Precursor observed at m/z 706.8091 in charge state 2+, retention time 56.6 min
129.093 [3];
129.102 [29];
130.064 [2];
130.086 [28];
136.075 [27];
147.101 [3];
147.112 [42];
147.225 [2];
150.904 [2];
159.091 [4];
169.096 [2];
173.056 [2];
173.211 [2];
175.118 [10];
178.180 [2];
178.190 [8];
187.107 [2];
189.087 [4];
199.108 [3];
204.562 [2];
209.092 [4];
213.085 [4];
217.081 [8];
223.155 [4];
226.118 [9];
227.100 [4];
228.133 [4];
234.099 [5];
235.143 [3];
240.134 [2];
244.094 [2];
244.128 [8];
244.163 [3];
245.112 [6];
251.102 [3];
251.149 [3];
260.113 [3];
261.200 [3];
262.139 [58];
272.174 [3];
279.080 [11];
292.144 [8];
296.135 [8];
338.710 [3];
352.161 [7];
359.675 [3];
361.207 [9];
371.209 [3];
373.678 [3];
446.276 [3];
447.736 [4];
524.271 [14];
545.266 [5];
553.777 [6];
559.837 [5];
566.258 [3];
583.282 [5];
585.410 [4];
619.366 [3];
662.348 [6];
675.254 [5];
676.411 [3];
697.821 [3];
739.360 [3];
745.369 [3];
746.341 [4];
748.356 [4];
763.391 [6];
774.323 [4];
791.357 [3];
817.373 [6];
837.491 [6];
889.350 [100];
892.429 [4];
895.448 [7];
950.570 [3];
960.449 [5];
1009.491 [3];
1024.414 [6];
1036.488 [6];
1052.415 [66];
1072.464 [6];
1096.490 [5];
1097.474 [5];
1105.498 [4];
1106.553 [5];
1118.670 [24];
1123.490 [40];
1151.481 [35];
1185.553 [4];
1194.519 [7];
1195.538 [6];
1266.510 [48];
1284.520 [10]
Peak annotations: y1-H2O at 129.102 | y1-NH3 at 130.086 | immonium Y at 136.075 | y1 at 147.112 | internal PD at 213.085 | y2-H2O at 244.128 | y2-NH3 at 245.112 | y2 at 262.139 | a2 at 279.080 | y3 at 361.207 | y7^2+ at 447.736 | y4 at 524.271 | y9-NH3^2+ at 545.266 | y9^2+ at 553.777 | internal PDRVD at 583.282 | b5 at 675.254 | internal PDRVDY at 746.341 | b6 at 774.323 | b7 at 889.350 | y8 at 1009.491 | a8 at 1024.414 | b8 at 1052.415 | y9 at 1106.553 | a9 at 1123.490 | b9 at 1151.481 | b10 at 1266.510
Call: C[Pyro-carbamidomethyl]YPDRVDYVDK
Posterior probability: 75%
Observed mass: 1411.604 Da

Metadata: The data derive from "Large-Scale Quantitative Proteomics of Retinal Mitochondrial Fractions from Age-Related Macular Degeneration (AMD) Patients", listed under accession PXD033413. The biological material was derived from Homo sapiens. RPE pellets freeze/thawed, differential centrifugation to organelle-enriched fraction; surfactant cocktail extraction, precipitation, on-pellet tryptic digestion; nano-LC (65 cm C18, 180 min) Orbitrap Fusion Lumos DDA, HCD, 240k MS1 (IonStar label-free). The sample: material: retinal pigment epithelium, organelle-enriched fraction; clinical group: early AMD (Minnesota Grading System stage 2). Proteins were cut into peptides with trypsin. Data were collected on Orbitrap Fusion Lumos.